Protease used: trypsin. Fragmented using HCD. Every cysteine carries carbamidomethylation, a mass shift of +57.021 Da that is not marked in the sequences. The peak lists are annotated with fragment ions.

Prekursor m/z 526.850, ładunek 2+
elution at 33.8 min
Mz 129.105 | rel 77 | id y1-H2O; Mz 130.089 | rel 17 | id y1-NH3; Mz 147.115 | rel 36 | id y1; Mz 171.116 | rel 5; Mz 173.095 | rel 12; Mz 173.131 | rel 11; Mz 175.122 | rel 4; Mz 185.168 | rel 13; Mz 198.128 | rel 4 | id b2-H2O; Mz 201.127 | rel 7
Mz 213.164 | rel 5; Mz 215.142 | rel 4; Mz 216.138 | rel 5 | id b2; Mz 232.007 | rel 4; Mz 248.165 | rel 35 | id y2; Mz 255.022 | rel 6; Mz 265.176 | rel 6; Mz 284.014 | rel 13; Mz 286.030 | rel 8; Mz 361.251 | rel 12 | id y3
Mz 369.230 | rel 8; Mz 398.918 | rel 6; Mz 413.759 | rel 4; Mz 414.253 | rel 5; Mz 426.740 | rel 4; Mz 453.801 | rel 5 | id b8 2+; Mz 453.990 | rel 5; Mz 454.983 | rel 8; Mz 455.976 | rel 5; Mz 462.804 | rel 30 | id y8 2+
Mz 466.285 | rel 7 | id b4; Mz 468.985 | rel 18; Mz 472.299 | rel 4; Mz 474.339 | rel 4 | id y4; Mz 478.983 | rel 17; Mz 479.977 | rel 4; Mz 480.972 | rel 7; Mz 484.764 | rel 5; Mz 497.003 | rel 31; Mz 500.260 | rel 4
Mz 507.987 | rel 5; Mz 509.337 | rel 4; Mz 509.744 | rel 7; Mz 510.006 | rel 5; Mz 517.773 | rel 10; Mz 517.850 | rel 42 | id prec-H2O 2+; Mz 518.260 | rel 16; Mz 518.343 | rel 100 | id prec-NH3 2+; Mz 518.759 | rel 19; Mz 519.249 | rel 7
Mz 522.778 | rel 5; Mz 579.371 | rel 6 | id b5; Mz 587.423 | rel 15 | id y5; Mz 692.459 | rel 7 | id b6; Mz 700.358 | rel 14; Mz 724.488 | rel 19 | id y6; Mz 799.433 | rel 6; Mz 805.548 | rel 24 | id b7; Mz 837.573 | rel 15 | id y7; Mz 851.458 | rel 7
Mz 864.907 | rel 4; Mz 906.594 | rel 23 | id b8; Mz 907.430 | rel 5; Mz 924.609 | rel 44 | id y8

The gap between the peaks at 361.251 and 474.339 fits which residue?
Between the peaks lies a gap of 113.088, matching leucine or isoleucine (L/I), for which the residue mass is 113.084.

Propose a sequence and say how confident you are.
KSLHLLLTK (near certain, 99%)

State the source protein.
Popeye domain-containing protein 2 (POPDC2, Q9HBU9), residues 217 to 225.